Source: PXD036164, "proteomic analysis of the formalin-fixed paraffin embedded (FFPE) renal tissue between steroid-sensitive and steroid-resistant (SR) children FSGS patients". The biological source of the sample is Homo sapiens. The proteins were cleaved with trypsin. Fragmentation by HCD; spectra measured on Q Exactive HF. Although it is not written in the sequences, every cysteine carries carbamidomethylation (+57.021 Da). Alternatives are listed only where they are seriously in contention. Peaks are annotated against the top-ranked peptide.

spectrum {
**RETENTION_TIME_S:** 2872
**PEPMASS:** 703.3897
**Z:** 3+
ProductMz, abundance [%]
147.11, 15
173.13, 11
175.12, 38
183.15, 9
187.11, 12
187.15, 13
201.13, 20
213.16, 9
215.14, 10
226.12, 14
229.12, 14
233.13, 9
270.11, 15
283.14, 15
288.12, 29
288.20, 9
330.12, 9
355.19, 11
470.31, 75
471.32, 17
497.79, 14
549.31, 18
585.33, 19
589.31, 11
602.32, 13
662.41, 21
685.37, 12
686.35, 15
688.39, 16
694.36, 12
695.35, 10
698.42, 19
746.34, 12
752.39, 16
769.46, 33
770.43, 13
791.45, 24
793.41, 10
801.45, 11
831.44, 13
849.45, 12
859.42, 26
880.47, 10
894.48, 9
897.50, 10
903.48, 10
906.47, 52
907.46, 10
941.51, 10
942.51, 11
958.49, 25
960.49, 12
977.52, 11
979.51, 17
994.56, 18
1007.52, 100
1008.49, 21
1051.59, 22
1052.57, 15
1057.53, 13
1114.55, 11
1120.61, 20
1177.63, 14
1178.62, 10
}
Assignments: 175.12: y1 | 470.31: y4 | 585.33: y5 | 698.42: y6 | 769.46: y7 | 897.50: y8 | 994.56: y9 | 497.79: y9(2+) | 1051.59: y10 | 746.34: b7 | 859.42: b8 | 958.49: b9 | 1057.53: b10 | 1114.55: b11 | 894.48: b9-CH4SO | 283.14: internal GPQ
Match: AVGM[Oxidation]HSFLVVGPQALDPVVR
Posterior probability: 99%
Chemical formula: C95H154N26O26S | Error: +10.6 ppm | Intensity explained: 32% | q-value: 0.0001 | Taxon: Homo sapiens | Residues whose order the peaks leave open: A1-F7, P17-V19